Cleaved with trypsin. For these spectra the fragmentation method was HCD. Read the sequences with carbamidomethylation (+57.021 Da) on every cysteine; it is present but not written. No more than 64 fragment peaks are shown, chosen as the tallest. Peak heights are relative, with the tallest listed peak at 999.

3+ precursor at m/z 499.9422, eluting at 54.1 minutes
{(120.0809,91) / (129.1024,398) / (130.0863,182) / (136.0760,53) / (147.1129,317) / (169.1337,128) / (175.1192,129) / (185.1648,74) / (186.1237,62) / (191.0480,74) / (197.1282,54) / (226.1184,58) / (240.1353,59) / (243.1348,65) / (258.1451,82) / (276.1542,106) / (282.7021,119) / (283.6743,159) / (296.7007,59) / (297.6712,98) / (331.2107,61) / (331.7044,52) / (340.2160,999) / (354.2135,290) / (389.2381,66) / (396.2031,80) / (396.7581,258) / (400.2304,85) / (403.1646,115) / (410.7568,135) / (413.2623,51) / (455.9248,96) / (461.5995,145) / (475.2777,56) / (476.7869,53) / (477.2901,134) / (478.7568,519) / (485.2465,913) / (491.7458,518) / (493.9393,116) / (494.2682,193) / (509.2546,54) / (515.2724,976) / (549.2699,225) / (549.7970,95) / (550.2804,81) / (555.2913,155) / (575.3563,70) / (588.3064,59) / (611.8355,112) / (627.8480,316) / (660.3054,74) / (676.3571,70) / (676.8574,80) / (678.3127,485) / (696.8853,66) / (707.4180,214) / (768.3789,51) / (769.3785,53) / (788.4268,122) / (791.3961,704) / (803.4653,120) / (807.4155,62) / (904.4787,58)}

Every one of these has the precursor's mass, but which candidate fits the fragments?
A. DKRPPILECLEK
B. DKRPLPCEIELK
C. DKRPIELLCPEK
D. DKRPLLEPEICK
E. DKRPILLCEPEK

Best fit: A

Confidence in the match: secure, 99%
Peaks accounted for: {"y(1)": 147.1129, "y(2)": 276.1542, "y(3)": 389.2381, "y(4)": 549.2699, "y(5)": 678.3127, "y(6)": 791.3961, "y(6) 2+": 396.2031, "y(7)": 904.4787, "y(9) 2+": 549.7970, "y(10) 2+": 627.8480, "y(11) 3+": 461.5995, "b(3)": 400.2304, "b(5) 2+": 297.6712, "b(6)": 707.4180, "b(6) 2+": 354.2135, "b(7) 2+": 410.7568, "b(8) 2+": 475.2777, "b(9) 2+": 555.2913, "b(10) 2+": 611.8355, "b(11) 2+": 676.3571, "y(1)-H2O": 129.1024, "y(1)-NH3": 130.0863, "y(2)-H2O": 258.1451, "y(5)-H2O": 660.3054, "b(2)-H2O": 226.1184, "prec-H2O 3+": 493.9393, "prec-NH3 3+": 494.2682, "internal-LEC": 403.1646, "b(11) 2+ 13C": 676.8574}